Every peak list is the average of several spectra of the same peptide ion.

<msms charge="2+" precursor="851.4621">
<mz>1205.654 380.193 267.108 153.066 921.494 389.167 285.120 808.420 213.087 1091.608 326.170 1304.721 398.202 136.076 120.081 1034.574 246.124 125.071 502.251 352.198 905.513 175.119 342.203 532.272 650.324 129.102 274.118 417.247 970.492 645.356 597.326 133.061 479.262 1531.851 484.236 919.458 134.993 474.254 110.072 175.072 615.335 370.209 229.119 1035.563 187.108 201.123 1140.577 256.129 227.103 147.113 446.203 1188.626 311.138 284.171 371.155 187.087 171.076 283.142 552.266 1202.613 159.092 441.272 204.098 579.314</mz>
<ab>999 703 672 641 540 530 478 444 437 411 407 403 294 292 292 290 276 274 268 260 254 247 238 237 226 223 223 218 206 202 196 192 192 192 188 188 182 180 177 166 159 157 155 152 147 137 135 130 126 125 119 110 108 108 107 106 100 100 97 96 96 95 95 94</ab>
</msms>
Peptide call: [+42.0106]-GANLVNGLLYIDLER
Confidence: 0.99
Also possible: none in contention
Modified residues: acetylation on the N-terminus; Chemical formula: C76H124N20O24; Intensity explained: 49%; Bond coverage: 10 of 14; Protein match: Small heat shock protein IbpA (ibpA, P0C054); Residues the ladder does not order: G1-A2, G7-L9, L13-E14
Peak annotations: y1 175.119, y3 417.247, y4 532.272, y5 645.356, y6 808.420, y9 1091.608, y10 1205.654, y11 1304.721, y13 1531.851, b2 171.076, b3 285.120, b4 398.202, y10-NH3 1188.626, b2-H2O 153.066, b3-H2O 267.108, b4-H2O 380.193, b5-H2O 479.262, b7-H2O 650.324, a4 370.209, internal ID-CO 201.123, internal ID 229.119, internal IDL 342.203, Y immonium 136.076

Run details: Biological source: Escherichia coli. Fragmented using HCD.